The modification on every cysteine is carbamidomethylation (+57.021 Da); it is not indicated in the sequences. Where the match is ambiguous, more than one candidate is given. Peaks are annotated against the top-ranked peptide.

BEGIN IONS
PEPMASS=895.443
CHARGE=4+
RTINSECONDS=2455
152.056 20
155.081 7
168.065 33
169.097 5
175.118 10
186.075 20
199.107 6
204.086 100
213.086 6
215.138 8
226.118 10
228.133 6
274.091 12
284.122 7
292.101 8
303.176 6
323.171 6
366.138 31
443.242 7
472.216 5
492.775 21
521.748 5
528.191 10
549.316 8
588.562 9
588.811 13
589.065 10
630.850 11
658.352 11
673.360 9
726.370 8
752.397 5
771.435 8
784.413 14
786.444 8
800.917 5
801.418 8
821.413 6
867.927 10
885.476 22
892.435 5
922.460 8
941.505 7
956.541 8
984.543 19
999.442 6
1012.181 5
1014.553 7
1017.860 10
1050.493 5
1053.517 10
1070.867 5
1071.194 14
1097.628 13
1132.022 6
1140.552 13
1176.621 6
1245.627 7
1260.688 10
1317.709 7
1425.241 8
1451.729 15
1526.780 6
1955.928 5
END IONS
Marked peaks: none
Peptide candidates: unassigned
Observed mass: 3577.743 Da

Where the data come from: Digestion was done with trypsin. Fragmentation | HCD.